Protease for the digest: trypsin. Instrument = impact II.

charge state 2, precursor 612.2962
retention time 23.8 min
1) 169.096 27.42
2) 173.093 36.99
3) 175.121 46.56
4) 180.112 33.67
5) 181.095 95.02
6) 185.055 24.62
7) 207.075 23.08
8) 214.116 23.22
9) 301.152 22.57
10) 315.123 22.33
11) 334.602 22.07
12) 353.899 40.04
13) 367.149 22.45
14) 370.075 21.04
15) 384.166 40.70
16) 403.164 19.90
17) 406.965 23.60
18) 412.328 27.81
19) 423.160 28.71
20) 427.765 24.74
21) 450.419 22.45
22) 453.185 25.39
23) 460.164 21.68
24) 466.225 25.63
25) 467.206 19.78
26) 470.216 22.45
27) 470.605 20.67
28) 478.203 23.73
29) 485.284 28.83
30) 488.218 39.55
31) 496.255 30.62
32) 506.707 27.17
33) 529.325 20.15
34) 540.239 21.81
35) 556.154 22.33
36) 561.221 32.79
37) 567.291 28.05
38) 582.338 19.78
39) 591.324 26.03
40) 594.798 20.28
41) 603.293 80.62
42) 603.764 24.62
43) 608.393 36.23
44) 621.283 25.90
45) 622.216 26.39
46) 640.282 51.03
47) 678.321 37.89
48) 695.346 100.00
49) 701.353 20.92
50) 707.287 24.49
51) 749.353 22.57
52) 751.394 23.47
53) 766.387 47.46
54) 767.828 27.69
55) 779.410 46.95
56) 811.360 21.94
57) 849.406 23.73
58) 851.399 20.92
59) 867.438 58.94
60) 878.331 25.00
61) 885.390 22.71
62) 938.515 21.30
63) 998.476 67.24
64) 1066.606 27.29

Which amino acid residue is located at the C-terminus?
R, arginine.

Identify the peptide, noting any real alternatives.
QPMTAQAASYR
Posterior probability: 99%

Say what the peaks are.
175.121 is y1+ | 496.255 is y4+ | 567.291 is y5+ | 695.346 is y6+ | 766.387 is y7+ | 867.438 is y8+ | 998.476 is y9+ | 678.321 is y6-NH3+ | 749.353 is y7-NH3+ | 640.282 is b6-NH3+ | 603.293 is precursor-H2O++ | 301.152 is internal-TAQ

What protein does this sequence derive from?
RNA-binding protein 14 (Rbm14, M0R9Q1), residues 264 to 274.

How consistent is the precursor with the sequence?
m/z calculated: 612.2955. Resulting error: +1.1 ppm.

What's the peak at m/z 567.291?
m/z 567.291 is y5+: the last 5 residues (AASYR), charge 1+.